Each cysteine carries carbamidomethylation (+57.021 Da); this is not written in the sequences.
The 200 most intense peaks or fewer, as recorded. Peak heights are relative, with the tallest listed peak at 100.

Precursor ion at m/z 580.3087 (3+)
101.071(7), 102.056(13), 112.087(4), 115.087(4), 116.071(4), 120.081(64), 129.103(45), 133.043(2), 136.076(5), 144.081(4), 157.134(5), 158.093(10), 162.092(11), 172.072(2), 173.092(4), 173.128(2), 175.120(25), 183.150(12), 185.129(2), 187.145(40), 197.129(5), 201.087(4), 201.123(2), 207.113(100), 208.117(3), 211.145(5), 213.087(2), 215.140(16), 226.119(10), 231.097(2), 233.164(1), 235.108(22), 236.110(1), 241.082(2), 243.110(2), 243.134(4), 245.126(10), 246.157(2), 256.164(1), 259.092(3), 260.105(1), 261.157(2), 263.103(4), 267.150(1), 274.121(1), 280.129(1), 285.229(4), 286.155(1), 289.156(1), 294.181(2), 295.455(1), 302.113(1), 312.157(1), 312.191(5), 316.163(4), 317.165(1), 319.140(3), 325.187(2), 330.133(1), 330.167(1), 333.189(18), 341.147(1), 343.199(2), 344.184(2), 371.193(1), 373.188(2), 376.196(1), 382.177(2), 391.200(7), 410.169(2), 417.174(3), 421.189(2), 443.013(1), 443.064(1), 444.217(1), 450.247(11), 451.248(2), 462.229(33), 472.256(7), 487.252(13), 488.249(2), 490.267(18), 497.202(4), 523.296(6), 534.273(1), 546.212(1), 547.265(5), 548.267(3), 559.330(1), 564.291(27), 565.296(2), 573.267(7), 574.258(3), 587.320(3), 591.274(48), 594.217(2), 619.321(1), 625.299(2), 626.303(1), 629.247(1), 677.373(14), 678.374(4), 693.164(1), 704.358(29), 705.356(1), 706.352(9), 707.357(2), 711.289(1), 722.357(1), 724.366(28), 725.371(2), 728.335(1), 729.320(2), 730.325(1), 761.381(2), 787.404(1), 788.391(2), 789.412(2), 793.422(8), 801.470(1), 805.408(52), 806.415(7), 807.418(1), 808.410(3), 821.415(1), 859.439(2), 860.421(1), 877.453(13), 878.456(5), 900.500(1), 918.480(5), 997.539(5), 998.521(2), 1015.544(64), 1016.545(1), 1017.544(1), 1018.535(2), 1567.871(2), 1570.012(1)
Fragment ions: y1 +R = 175.120 | y3 +AS = 333.189 | y4 +E = 462.229 | y5 +E = 591.274 | y6 +L = 704.358 | y7 +T = 805.408 | y9 +PI = 1015.544 | b2 +SF = 235.108 | b3 +F = 382.177 | b4 +D = 497.202 | b5 +K = 625.299 | b6 +V = 724.366 | b7 +P = 821.415 | y1-NH3 = 158.093 | y2-NH3 = 245.126 | y3-NH3 = 316.163 | y4-H2O = 444.217 | y5-H2O = 573.267 | y9-H2O = 997.539 | y9-NH3 = 998.521 | b6-H2O = 706.352 | b9-H2O = 1017.544 | b9-NH3 = 1018.535 | a2 = 207.113 | a7 = 793.422 | int(EA-CO) = 173.092 | int(PI-CO) = 183.150 | int(IT-CO) = 187.145 | int(VP) = 197.129 | int(EA) = 201.087 | int(PI) = 211.145 | int(IT) = 215.140 | int(EE-CO) = 231.097 | int(EE-H2O) = 241.082 | int(LE) = 243.134 | int(EE) = 259.092 | int(FD) = 263.103 | int(PIT-H2O) = 294.181 | int(PIT) = 312.191 | int(EEA) = 330.133 | int(DKV) = 343.199 | int(TLE) = 344.184 | int(FDK) = 391.200 | int(FFD) = 410.169 | int(FDKV) = 490.267 | imm(E) = 102.056 | imm(R-NH3) = 112.087 | imm(F) = 120.081 | a2 iso1 = 208.117 | b2 iso1 = 236.110 | y3-NH3 iso1 = 317.165 | b5 iso1 = 626.303 | y6 iso1 = 705.356 | b6-H2O iso1 = 707.357 | b6 iso1 = 725.371 | y9 iso1 = 1016.545
Proposed peptides:
  SFFDKVPITLEEASR [near certain, 99%]
Modifications: none
Chemical formula: C79H123N19O25
Mass error: +6.0 ppm
Bonds covered: 12 of 14
Protein: Maltose/maltodextrin transport system permease protein MalG (FUT82_05770, A0AAE6M6I2)
Location: 160-174
Observed mass: 1737.904 Da
Order taken from the database: S1-F2, A13-S14
Another precursor seems to contribute: SSNQETVLAEINGFAR [z=3] - y2 = 246.157 | b4 = 417.174 | y4 = 450.247 | b5 = 546.212 | y5 = 564.291 | y6 = 677.373 | y7 = 806.415 | y8 = 877.453

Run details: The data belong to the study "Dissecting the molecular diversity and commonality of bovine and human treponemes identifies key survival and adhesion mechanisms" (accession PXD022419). Sample conditions: material: cell pellet. Digestion was done with trypsin. The instrument used was Q Exactive.